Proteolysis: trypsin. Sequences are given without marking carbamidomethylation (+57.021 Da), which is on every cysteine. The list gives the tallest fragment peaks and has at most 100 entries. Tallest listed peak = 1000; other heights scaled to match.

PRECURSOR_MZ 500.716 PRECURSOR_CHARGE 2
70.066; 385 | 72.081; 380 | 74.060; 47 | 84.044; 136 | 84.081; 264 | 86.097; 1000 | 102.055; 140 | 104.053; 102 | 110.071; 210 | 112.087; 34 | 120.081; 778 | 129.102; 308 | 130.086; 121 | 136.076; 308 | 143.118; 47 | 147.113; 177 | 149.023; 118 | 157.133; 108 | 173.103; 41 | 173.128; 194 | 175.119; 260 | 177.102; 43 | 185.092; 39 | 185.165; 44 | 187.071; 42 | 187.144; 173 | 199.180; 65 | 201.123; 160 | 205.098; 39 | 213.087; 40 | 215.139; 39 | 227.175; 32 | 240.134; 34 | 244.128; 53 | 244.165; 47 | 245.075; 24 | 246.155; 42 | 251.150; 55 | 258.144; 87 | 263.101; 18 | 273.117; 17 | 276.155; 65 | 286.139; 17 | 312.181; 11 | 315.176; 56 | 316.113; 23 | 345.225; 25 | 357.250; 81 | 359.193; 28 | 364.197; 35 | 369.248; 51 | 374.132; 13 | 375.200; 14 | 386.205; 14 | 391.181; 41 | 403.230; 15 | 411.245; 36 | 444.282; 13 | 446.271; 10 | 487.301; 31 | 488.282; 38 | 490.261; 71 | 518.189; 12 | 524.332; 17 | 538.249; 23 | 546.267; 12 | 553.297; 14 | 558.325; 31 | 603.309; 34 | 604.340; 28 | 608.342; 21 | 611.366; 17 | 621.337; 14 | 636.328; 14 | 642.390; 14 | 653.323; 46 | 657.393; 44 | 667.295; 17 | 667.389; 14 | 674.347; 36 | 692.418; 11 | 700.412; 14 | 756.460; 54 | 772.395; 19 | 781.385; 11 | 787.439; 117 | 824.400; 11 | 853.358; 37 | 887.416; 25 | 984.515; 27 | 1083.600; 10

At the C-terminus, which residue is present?
Residue: lysine (K).

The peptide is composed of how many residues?
8 residues long.

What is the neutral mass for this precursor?
999.417 Da, found by subtracting 1.00728 from the m/z and multiplying the difference by 2.

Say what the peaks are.
147.113: y1+ +K
276.155: y2+ +E
391.181: y3+ +D
538.249: y4+ +F
667.295: y5+ +E
853.358: y7+ +GE
205.098: b2+ +FG
129.102: y1-H2O+
130.086: y1-NH3+
258.144: y2-H2O+
177.102: a2+
84.044: imm E-H2O
84.081: imm K-NH3
102.055: imm E
120.081: imm F

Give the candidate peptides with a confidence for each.
FGEEFDEK
ID confidence: secure
Not ruled out: none

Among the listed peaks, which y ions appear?
y1, y2, y3, y4, y5 and y7.

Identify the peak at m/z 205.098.
The peak at m/z 205.098 is the ion b2+, which here means the first 2 residues (FG), charge 1+.